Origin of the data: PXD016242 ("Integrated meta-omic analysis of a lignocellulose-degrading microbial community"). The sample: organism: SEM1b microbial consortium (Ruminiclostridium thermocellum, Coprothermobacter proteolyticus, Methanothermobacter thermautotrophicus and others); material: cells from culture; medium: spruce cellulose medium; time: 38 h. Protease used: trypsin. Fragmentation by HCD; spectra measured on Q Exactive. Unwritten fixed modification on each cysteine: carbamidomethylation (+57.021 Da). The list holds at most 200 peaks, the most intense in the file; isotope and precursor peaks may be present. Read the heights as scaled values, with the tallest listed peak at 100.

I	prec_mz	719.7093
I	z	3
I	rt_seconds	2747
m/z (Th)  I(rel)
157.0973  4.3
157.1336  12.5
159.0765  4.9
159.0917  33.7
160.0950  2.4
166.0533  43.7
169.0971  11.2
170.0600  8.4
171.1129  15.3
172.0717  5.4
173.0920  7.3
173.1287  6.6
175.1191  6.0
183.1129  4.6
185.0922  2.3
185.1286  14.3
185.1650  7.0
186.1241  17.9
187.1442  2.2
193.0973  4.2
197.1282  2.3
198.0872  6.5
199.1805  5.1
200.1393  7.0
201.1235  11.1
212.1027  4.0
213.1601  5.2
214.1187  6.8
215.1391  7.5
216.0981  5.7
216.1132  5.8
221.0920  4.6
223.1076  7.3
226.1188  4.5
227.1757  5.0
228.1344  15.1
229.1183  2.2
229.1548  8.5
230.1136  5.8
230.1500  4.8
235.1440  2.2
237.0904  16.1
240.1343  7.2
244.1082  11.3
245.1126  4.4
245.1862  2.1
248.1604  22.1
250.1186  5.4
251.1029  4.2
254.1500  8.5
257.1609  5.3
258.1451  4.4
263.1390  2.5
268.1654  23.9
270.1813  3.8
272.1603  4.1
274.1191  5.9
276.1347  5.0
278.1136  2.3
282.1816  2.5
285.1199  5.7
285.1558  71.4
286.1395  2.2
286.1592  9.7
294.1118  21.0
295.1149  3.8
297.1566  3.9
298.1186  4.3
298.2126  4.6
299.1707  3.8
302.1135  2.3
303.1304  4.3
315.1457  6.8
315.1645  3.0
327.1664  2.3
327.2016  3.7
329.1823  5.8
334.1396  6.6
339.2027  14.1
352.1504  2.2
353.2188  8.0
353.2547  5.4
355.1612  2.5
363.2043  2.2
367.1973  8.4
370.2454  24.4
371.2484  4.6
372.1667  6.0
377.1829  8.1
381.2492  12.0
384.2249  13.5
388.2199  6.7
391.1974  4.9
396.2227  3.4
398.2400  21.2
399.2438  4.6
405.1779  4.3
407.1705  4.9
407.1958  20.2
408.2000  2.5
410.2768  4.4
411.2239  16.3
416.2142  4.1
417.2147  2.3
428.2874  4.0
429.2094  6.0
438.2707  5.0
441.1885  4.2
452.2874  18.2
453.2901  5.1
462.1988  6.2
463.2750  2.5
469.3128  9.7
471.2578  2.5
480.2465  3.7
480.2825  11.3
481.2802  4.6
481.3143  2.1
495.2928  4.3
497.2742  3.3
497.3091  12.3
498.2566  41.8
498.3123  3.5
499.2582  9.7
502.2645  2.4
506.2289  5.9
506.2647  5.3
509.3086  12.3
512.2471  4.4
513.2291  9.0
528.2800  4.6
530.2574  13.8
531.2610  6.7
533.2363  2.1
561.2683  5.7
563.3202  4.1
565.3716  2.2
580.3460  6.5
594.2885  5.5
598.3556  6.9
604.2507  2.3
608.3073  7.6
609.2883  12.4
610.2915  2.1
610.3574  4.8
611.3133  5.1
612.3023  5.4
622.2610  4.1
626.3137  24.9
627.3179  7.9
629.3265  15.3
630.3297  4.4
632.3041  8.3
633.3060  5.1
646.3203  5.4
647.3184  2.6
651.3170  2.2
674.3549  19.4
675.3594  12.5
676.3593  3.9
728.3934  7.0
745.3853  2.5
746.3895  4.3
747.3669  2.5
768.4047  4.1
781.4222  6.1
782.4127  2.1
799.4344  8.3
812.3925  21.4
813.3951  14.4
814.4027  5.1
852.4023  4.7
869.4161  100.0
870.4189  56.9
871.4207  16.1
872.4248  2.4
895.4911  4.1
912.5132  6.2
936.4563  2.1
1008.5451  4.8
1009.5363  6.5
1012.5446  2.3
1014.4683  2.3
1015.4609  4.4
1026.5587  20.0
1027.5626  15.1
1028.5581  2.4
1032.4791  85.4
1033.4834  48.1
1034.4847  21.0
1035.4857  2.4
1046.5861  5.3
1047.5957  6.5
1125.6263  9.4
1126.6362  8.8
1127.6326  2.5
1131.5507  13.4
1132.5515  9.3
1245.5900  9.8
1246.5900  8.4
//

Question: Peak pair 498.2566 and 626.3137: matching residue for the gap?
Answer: The difference is 128.0571, which corresponds to glutamine (Q), residue mass 128.0586.

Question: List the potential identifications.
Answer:
* LGNLVTGSGLNVYGWQSYTK, 0.99

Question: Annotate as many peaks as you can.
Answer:
internal-TG: 159.0765
imm W: 159.0917
imm W iso1: 160.0950
b2: 171.1129
internal-GN: 172.0717
internal-VT-CO: 173.1287
internal-VT-H2O: 183.1129
internal-LV-CO: 185.1650
internal-NV-CO: 186.1241
internal-YG-CO: 193.0973
internal-QS-H2O: 198.0872
internal-NL-CO: 200.1393
internal-VT: 201.1235
internal-LV: 213.1601
internal-NV: 214.1187
internal-QS: 216.0981
internal-GW-CO: 216.1132
internal-YG: 221.0920
internal-SY-CO: 223.1076
internal-NL: 228.1344
y2-H2O: 230.1500
internal-VY-CO: 235.1440
internal-VTG-H2O: 240.1343
internal-GW: 244.1082
internal-GW iso1: 245.1126
y2: 248.1604
internal-SY: 251.1029
a3: 257.1609
internal-VTG: 258.1451
internal-VY: 263.1390
b3: 285.1558
b3 iso1: 286.1592
internal-TGSG: 303.1304
internal-WQ: 315.1457
internal-GSGL: 315.1645
internal-NLV: 327.2016
internal-SYT-H2O: 334.1396
internal-SYT: 352.1504
a4: 370.2454
a4 iso1: 371.2484
internal-GWQ: 372.1667
internal-NVY: 377.1829
internal-GNLV: 384.2249
b4: 398.2400
b4 iso1: 399.2438
internal-YGW: 407.1705
y3: 411.2239
a5: 469.3128
y4-H2O: 480.2465
b5-NH3: 480.2825
b5: 497.3091
y4: 498.2566
b5 iso1: 498.3123
y4 iso1: 499.2582
b6-H2O: 580.3460
b6: 598.3556
y5-H2O: 608.3073
y5-NH3: 609.2883
y5-NH3 iso1: 610.2915
y5: 626.3137
y5 iso1: 627.3179
b9-H2O: 781.4222
b9: 799.4344
y6: 812.3925
y6 iso1: 813.3951
y6 iso2: 814.4027
y7: 869.4161
y7 iso1: 870.4189
y7 iso2: 871.4207
y7 iso3: 872.4248
b10-NH3: 895.4911
b10: 912.5132
b11-H2O: 1008.5451
b11-NH3: 1009.5363
y8-H2O: 1014.4683
y8-NH3: 1015.4609
b11: 1026.5587
b11 iso1: 1027.5626
b11 iso2: 1028.5581
y8: 1032.4791
y8 iso1: 1033.4834
y8 iso2: 1034.4847
y8 iso3: 1035.4857
b12: 1125.6263
b12 iso1: 1126.6362
b12 iso2: 1127.6326
y9: 1131.5507
y9 iso1: 1132.5515
y10: 1245.5900
y10 iso1: 1246.5900